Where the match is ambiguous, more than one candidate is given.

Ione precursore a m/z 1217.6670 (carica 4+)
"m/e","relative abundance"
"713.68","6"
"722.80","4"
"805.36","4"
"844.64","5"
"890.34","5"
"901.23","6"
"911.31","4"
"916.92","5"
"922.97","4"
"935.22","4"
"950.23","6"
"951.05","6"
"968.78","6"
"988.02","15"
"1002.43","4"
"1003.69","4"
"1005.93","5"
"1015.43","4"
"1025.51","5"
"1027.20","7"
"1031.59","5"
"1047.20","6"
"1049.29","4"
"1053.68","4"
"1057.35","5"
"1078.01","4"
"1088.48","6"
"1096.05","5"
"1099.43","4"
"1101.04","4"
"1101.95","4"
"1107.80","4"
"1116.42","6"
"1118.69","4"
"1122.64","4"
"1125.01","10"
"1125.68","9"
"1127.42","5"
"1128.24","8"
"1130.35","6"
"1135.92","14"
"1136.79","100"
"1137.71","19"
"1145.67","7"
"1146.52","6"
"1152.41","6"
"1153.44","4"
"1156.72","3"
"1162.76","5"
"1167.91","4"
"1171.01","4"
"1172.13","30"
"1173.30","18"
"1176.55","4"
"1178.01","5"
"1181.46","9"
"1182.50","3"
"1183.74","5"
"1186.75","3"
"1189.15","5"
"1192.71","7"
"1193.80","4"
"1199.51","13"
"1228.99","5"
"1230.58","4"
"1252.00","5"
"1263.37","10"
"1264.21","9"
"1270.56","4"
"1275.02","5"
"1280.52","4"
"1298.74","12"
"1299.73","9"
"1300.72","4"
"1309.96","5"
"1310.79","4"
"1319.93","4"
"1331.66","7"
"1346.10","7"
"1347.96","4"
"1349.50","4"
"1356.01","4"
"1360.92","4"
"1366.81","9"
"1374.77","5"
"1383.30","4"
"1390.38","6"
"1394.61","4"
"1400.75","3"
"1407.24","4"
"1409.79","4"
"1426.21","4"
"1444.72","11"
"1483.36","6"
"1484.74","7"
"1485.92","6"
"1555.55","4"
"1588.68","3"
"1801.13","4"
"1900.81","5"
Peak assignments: y10 (1400.75); y16++ (1172.13); b10 (1230.58); b11 +T (1331.66); b12 +L (1444.72); b20++ (1125.01); b22++ +YL (1263.37); b23++ +A (1298.74)
Likeliest peptide: (tmtpro)-AIAANEADAVTLDAGLVYDAYLAPNNLK(tmtpro)PVVAEFYGSK(tmtpro) at M+1
Match confidence: tentative, 45%
Other candidates: (tmtpro)-AIAANEADAVTLDAGLVYDAYLAPNN(deam)LK(tmtpro)PVVAEFYGSK(tmtpro), speculative, 20%; (tmtpro)-AIAANEADAVTLDAGLVYDAYLAPN(deam)NLK(tmtpro)PVVAEFYGSK(tmtpro), speculative, 20%; none of these, speculative, 15%
Protein: Serotransferrin (TF, P02787)
Protein positions: 70-107
Observed mass: 4866.639 Da (M+1 peak)

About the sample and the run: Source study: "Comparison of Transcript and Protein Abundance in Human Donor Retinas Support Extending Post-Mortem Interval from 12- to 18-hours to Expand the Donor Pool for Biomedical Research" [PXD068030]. The sample is from Homo sapiens. Sample details: material: retina (macular punch inferior to fovea); mixed in multiplex: post-mortem interval 12 h and 18 h, 7 donors; fraction: high pH fraction 30% acetonitrile. The proteins had been digested by trypsin. Fragment spectra were generated by CID and measured on Orbitrap Eclipse. Fragment tolerance: 0.5 m/z.